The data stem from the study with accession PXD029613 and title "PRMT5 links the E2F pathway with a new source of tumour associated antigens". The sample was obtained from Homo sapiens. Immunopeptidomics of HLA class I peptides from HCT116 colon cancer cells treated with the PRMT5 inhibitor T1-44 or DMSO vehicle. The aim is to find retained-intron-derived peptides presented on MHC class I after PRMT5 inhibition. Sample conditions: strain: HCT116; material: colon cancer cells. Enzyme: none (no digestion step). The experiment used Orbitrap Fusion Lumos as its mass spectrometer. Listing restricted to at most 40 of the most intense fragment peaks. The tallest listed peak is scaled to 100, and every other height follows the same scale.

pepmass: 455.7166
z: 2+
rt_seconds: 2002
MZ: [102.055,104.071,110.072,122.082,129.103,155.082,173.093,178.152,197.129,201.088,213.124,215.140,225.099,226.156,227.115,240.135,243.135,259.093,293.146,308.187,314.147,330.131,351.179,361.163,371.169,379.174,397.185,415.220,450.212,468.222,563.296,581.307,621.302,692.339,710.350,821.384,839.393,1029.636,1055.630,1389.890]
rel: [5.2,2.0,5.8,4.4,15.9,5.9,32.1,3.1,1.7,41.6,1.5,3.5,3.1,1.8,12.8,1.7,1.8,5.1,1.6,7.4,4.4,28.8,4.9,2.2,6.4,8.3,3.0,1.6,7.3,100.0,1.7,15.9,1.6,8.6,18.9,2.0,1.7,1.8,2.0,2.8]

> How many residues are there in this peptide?
The peptide is 9 residues long.

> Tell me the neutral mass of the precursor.
The neutral mass is 909.419 Da, from (m/z − 1.00728) × 2.

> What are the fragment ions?
  227.115 y2 +HA
  314.147 y3 +S
  371.169 y4 +G
  468.222 y5 +P
  581.307 y6 +L
  710.350 y7 +E
  839.393 y8 +E
  201.088 b2 +AE
  330.131 b3 +E
  821.384 b8
  450.212 y5-H2O
  563.296 y6-H2O
  692.339 y7-H2O
  173.093 a2
  155.082 internal PG
  215.140 internal EL-CO
  225.099 internal SH
  243.135 internal EL
  259.093 internal EE
  379.174 internal PGSH
  102.055 Imm-E
  110.072 Imm-H

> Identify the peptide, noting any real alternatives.
AEELPGSHA (99%)

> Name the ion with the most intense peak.
The peak at m/z 468.222 belongs to y5, i.e. the last 5 residues (PGSHA), charge 1+.

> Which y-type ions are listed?
y2, y3, y4, y5, y6, y7 and y8.

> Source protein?
Eukaryotic translation initiation factor 3 subunit B (EIF3B, P55884), residues 89 to 97.

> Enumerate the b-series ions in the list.
b2, b3 and b8.